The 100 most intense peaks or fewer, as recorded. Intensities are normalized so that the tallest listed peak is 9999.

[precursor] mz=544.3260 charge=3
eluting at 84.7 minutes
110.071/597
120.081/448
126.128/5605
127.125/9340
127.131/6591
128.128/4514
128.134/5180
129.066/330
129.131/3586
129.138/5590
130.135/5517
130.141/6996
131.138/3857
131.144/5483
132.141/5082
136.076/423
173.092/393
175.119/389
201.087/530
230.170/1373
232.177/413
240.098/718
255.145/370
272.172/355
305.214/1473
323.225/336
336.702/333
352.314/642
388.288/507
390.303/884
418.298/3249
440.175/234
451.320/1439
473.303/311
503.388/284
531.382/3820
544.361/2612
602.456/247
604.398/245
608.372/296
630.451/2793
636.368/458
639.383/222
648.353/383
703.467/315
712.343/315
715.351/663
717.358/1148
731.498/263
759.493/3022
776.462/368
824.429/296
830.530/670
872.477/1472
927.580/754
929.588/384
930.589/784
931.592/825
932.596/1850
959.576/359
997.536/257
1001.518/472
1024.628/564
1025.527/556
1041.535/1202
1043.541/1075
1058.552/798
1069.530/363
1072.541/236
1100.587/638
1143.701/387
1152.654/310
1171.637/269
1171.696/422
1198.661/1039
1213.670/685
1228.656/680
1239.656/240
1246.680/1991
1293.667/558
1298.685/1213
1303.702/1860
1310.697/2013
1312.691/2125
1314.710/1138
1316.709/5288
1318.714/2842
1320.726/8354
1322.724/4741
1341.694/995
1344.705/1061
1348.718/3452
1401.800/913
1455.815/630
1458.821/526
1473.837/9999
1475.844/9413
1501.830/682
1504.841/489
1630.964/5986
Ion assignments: nothing assigned
Leading candidate: none found
Observed mass: 1629.956 Da

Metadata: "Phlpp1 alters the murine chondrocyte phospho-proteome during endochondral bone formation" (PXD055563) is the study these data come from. Origin (species): Mus musculus. Experimental condition: material: chondrocytes; extract: total protein (unenriched); fraction: 07. The enzyme used for digestion was trypsin. Data acquired on Orbitrap Fusion Lumos.